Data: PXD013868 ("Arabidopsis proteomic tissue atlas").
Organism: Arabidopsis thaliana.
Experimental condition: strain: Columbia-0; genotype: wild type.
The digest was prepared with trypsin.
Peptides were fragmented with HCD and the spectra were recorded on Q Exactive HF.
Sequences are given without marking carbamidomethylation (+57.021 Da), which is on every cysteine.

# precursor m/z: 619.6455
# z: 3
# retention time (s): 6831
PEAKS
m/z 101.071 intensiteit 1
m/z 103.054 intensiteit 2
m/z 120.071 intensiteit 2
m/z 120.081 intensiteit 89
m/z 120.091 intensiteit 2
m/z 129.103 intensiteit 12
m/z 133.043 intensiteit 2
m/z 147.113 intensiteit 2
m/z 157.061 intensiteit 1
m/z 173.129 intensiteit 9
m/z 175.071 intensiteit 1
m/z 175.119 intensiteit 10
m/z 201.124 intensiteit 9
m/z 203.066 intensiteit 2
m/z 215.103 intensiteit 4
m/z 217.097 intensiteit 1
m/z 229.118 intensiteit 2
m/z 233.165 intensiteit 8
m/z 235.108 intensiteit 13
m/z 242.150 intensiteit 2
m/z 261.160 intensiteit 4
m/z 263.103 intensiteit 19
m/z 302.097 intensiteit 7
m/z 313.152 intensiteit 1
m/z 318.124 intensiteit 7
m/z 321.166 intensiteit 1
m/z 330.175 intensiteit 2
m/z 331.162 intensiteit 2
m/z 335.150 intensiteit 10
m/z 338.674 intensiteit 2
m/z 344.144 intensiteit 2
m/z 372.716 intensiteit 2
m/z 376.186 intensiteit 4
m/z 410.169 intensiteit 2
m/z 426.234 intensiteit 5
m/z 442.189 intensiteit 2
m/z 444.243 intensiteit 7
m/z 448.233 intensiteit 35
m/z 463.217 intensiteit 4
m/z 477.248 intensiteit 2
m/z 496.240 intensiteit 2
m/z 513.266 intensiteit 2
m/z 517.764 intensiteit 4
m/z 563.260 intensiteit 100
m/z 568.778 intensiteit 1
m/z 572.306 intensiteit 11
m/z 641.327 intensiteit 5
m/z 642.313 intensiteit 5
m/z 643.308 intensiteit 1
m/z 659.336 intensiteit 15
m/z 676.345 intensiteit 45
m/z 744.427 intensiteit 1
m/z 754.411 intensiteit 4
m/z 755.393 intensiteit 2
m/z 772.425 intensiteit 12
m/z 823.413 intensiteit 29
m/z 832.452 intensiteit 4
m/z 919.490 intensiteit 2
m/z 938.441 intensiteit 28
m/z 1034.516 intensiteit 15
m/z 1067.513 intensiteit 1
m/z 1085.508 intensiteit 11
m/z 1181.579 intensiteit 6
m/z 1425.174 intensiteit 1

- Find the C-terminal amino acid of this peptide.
  R, arginine.

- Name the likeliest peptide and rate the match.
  {"SDKLQSLFDFIDICR": "99%"}

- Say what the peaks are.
  Imm-Q at 101.071; Imm-F at 120.081; Imm-C(cam) at 133.043; int. SL-CO at 173.129; a2 at 175.071; y1 at 175.119; int. SL at 201.124; b2 at 203.066; int. ID at 229.118; int. LF-CO at 233.165; int. FD-CO at 235.108; int. LQ at 242.150; int. LF at 261.160; int. FD at 263.103; b3-H2O at 313.152; y2-NH3 at 318.124; b6-H2O++ at 321.166; b6++ at 330.175; b3 at 331.162; y2 at 335.150; y5++ at 338.674; int. LFD at 376.186; int. FDF at 410.169; b4-H2O at 426.234; b4 at 444.243; y3 at 448.233; int. SLFD at 463.217; b9++ at 517.764; y4 at 563.260; b5 at 572.306; b6-H2O at 641.327; b6-NH3 at 642.313; y10++ at 643.308; b6 at 659.336; y5 at 676.345; a7 at 744.427; b7-H2O at 754.411; b7-NH3 at 755.393; b7 at 772.425; y6 at 823.413; b8 at 919.490; y7 at 938.441; b9 at 1034.516; y8 at 1085.508; b10 at 1181.579